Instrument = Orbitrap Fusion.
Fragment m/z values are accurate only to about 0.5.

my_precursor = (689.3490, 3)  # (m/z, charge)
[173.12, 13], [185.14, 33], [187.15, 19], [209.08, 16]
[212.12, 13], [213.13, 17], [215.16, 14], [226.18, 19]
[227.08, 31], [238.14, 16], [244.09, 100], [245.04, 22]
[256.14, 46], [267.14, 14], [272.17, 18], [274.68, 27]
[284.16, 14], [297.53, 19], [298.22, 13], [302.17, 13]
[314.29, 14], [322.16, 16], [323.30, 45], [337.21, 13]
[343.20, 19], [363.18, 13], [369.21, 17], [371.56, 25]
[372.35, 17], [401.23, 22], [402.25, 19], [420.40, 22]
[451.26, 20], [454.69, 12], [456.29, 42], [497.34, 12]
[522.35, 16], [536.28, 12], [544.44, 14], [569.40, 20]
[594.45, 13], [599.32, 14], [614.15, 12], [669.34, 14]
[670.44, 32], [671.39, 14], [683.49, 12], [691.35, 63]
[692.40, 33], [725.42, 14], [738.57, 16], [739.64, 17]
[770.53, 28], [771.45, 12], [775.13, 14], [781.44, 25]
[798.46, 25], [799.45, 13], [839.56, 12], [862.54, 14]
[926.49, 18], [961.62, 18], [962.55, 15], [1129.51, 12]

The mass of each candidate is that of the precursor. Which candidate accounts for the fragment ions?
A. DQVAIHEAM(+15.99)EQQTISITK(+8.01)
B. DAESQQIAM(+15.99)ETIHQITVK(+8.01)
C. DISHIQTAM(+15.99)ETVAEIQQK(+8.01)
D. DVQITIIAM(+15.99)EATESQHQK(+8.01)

Candidate A, DQVAIHEAM(+15.99)EQQTISITK(+8.01). Ion matches (b and y): 12 for A, 3 for B, 4 for C and 8 for D.

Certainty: 0.99
Explained peaks: {"185.14": "y3++", "227.08": "b2-NH3", "238.14": "y2-H2O", "244.09": "b2", "256.14": "y2", "343.20": "b3", "369.21": "y3", "456.29": "y4", "497.34": "b9-H2O++", "569.40": "y5", "670.44": "y6", "671.39": "y6 isotope", "683.49": "precursor-H2O+++", "770.53": "y13++", "781.44": "y7-NH3", "798.46": "y7", "799.45": "y7 isotope", "862.54": "y15++", "926.49": "y8"}